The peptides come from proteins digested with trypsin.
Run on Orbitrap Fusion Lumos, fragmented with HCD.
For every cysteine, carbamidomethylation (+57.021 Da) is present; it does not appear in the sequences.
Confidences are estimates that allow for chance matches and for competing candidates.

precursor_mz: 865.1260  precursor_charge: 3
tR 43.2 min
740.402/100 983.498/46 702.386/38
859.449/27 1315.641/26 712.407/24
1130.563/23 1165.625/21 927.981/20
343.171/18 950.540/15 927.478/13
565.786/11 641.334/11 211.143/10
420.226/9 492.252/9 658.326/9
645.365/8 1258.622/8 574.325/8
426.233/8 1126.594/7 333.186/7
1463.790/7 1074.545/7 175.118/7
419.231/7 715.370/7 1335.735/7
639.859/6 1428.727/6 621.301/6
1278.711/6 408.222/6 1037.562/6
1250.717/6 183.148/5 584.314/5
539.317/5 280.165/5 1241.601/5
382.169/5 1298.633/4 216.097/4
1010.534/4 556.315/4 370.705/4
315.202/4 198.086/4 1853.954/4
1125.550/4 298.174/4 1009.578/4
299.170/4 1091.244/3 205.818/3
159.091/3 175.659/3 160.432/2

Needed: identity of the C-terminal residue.
Arginine (R)

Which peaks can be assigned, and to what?
y1 (175.12) | y3 (333.19) | y5 (574.33) | y6 (645.37) | y7 (702.39) | y8++ (420.23) | y10 (983.50) | y10++ (492.25) | y11 (1130.56) | y11++ (565.79) | y12 (1258.62) | y13 (1315.64) | y13++ (658.33) | y14 (1428.73) | y18 (1853.95) | y18++ (927.48) | b3 (343.17) | b5 (584.31) | b6 (641.33) | b7 (740.40) | b7++ (370.71) | b8++ (419.23) | b9 (950.54) | b10 (1037.56) | b11 (1165.63) | b12 (1278.71) | b12++ (639.86) | b13 (1335.74) | b14 (1463.79) | b21++ (1074.55) | y5-H2O (556.32) | y12-NH3 (1241.60) | y12-NH3++ (621.30) | a7 (712.41) | a10 (1009.58) | a12 (1250.72) | parent-NH3+++ (859.45) | internal PL-CO (183.15) | internal SQ-H2O (198.09) | internal PL (211.14) | internal SQ (216.10) | internal PLS-H2O (280.17) | internal PLS (298.17) | internal QLG (299.17) | internal PLSQ (426.23) | internal PLSQL (539.32) | y18++ isotope (927.98)

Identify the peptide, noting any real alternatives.
RADQLGVPLSQLGQFSGHGAQLSAR, confident, 99%